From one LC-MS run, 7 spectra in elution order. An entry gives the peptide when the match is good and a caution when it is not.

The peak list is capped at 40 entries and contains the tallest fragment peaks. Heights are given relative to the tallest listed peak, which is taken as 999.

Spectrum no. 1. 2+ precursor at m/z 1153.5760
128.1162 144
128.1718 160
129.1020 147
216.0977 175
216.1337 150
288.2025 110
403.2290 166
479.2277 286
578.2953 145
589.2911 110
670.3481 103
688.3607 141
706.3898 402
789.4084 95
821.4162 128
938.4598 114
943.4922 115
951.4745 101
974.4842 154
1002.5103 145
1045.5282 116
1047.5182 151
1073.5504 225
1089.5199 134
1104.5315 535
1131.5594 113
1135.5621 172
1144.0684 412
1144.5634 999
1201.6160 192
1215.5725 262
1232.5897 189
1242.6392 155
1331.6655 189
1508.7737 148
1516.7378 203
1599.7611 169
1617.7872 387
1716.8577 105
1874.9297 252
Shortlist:
1. NTSKGTVTGQVQGPEDKVNSMK isolated at M+1 | 99%
Molecular formula: C94H161N29O36S
Organism: Homo sapiens
Ion assignments: y4 479.2277, y5 578.2953, y6 706.3898, y7 821.4162, y9 1047.5182, y10 1104.5315, y11 1232.5897, y12 1331.6655, y14 1516.7378, y15 1617.7872, y16 1716.8577, y18 1874.9297, y20++ 1045.5282, b2 216.0977, b6 589.2911, b7 688.3607, b8 789.4084, b10 974.4842, b11 1073.5504, b12 1201.6160, b16 1599.7611, y1-H2O 129.1020, y11-NH3 1215.5725, b7-H2O 670.3481, precursor-H2O++ 1144.0684, precursor-NH3++ 1144.5634, SK internal 216.1337

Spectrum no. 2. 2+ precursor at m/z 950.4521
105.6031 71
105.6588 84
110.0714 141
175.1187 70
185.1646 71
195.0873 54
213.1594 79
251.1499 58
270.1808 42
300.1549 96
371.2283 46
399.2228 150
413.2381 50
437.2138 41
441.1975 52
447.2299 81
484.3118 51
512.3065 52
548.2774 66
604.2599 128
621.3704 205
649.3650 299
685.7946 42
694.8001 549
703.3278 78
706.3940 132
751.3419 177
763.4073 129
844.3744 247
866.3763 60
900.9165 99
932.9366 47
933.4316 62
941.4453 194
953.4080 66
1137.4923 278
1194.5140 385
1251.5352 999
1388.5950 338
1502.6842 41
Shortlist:
1. VLGQ[Deamidated]LHGGPSSC[Carbamidomethyl]SATGTNR | 99%
Molecular formula: C76H126N26O29S
Organism: Achromobacter lyticus
Ion assignments: y1 175.1187, y4 447.2299, y5 548.2774, y8 866.3763, y9 953.4080, y11 1137.4923, y12 1194.5140, y13 1251.5352, y14 1388.5950, y14++ 694.8001, y15++ 751.3419, y17++ 844.3744, y18++ 900.9165, b2 213.1594, b3 270.1808, b4 399.2228, b5 512.3065, b6 649.3650, b8 763.4073, y14-H2O++ 685.7946, a2 185.1646, a4 371.2283, a5 484.3118, a6 621.3704, precursor-H2O++ 941.4453, HG internal 195.0873, LH internal 251.1499, LGQ[Deamidated] internal 300.1549, LGQ[Deamidated]L internal 413.2381, GQ[Deamidated]LH internal 437.2138, Imm-H 110.0714

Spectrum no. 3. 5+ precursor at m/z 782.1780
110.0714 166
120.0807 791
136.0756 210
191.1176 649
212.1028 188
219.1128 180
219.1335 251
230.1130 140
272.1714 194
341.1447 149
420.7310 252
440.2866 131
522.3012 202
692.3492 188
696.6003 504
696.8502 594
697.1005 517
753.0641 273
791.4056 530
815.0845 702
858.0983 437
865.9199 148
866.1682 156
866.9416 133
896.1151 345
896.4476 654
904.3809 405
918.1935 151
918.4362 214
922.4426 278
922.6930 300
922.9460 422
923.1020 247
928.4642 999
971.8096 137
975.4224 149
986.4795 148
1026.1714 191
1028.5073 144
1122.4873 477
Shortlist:
1. AFPEHFTYEPNEADAAQGYRYPRPASVPPSPSLSR isolated at M+2 | 30%
2. AFPEHFTYEPN[Deamidated]EADAAQGYRYPRPASVPPSPSLSR isolated at M+1 | 25%
3. AFPEHFTYEPNEADAAQ[Deamidated]GYRYPRPASVPPSPSLSR isolated at M+1 | 5%
Ion assignments (first sequence): y8++ 420.7310, y21+++ 753.0641, y22+++ 791.4056, y23+++ 815.0845, y24+++ 858.0983, y25+++ 896.1151, y26+++ 928.4642, b2 219.1128, b9 1122.4873, a2 191.1176, PN internal 212.1028, EPN internal 341.1447, Imm-H 110.0714, Imm-F 120.0807, Imm-Y 136.0756, y25+++ iso1 896.4476

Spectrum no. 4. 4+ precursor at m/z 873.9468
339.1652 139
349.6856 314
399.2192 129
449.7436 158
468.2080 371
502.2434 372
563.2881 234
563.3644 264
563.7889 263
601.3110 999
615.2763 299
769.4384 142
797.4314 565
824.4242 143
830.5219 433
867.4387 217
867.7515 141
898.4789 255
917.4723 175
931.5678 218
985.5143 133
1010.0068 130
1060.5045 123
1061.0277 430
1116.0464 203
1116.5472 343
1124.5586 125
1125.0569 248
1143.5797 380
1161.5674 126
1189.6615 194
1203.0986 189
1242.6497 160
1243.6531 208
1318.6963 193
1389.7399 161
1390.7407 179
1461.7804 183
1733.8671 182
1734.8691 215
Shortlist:
1. RMVDVPVTSTGVQTDAVSGEAAEEETPAVFIRK isolated at M+3 | 99%
Molecular formula: C149H245N41O53S
Organism: Homo sapiens
Ion assignments: y4 563.3644, y7 830.5219, y8 931.5678, y10 1189.6615, y11 1318.6963, y12 1389.7399, y16 1733.8671, y16++ 867.4387, y19++ 1010.0068, y21++ 1124.5586, b4 502.2434, b5 601.3110, b6++ 349.6856, b7 797.4314, b7++ 399.2192, b8 898.4789, b8++ 449.7436, b9 985.5143, b11 1143.5797, b12 1242.6497, y21-NH3++ 1116.0464, b11-H2O++ 563.2881, a7 769.4384, b11-H2O++ iso1 563.7889, y21-NH3++ iso1 1116.5472, y21++ iso1 1125.0569, b12 iso1 1243.6531, y12 iso1 1390.7407, y16 iso1 1734.8691

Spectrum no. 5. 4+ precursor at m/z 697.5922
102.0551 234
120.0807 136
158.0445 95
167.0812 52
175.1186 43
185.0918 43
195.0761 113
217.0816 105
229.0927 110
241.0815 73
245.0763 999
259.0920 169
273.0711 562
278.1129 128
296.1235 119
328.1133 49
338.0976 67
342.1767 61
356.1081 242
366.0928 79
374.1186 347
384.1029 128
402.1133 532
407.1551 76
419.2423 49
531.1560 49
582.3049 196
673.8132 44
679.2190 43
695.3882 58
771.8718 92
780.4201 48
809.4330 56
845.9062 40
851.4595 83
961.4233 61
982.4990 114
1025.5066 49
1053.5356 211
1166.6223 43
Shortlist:
1. LC[Carbamidomethyl]REC[Carbamidomethyl]LEKQEPVFADTNIYMLR isolated at M+2 | 90%
Molecular formula: C120H193N33O37S3
Organism: Homo sapiens
Ion assignments: y1 175.1186, y3 419.2423, y4 582.3049, y5 695.3882, y6 809.4330, y8 1025.5066, b7 961.4233, b10++ 673.8132, b12++ 771.8718, Imm-E 102.0551, Imm-F 120.0807

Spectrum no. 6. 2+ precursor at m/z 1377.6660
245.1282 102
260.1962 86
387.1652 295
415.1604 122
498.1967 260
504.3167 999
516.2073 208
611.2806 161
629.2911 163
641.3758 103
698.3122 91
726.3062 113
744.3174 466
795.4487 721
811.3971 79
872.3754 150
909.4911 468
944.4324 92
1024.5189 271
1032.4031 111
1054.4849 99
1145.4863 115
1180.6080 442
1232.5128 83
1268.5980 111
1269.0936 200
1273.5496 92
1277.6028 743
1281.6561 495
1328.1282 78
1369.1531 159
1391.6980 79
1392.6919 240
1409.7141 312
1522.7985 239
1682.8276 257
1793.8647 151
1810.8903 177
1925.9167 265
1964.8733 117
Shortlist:
1. VTPN[Ammonia-loss]GYTLDQC[Carbamidomethyl]IQTGVDNPGHPFIK | 70%
Ion assignments: y2 260.1962, y4 504.3167, y5 641.3758, y7 795.4487, y8 909.4911, y9 1024.5189, y11 1180.6080, y12 1281.6561, y13 1409.7141, y14 1522.7985, y15 1682.8276, y16 1810.8903, y17 1925.9167, y23++ 1277.6028, y24++ 1328.1282, b9 944.4324, b11 1232.5128, y13-H2O 1391.6980, y13-NH3 1392.6919, y16-NH3 1793.8647, y23-H2O++ 1268.5980, y23-NH3++ 1269.0936, b7-H2O 698.3122, b8-H2O 811.3971, b10-H2O 1054.4849, precursor-NH3++ 1369.1531, PF internal 245.1282, PN[Ammonia-loss]GY internal 415.1604, PN[Ammonia-loss]GYT internal 516.2073, PN[Ammonia-loss]GYTL internal 629.2911

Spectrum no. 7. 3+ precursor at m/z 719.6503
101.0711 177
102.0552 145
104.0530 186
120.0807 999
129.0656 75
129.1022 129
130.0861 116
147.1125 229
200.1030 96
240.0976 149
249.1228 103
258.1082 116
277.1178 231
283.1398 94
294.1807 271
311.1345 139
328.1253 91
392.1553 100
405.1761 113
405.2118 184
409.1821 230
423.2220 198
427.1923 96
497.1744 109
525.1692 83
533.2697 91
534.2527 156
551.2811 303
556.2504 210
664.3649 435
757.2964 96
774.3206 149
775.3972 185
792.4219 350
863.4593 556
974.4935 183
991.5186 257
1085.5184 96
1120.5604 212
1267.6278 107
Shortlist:
1. GSS[Phospho]NVFSMFEQAQIQEFK | 50%
2. GS[Phospho]SNVFSMFEQAQIQEFK | 45%
Organism: Homo sapiens
Ion assignments (first sequence): y1 147.1125, y2 294.1807, y3 423.2220, y4 551.2811, y5 664.3649, y6 792.4219, y7 863.4593, y8 991.5186, y9 1120.5604, y10 1267.6278, b5 525.1692, y1-H2O 129.1022, y1-NH3 130.0861, y3-H2O 405.2118, y4-H2O 533.2697, y4-NH3 534.2527, y6-NH3 775.3972, y8-NH3 974.4935, b4-H3PO4 328.1253, b5-H3PO4 427.1923, a5 497.1744, QA internal 200.1030, EQ-H2O internal 240.0976, FE-CO internal 249.1228, EQ internal 258.1082, FE internal 277.1178, FEQ internal 405.1761, Imm-Q 101.0711, Imm-E 102.0552, Imm-M 104.0530, Imm-F 120.0807

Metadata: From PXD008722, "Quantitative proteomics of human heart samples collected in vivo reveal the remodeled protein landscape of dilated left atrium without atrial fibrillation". The sample was prepared from Homo sapiens. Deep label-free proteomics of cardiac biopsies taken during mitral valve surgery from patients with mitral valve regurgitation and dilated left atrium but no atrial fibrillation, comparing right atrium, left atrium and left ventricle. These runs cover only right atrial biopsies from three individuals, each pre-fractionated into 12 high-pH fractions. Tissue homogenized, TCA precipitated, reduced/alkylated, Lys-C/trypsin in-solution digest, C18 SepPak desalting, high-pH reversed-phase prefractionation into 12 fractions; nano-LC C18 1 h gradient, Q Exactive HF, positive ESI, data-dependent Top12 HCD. Conditions of this sample: material: right atrium biopsy; clinical group: mitral valve regurgitation; fraction: 11. The enzyme used for digestion was trypsin. The peptide ions were fragmented by HCD.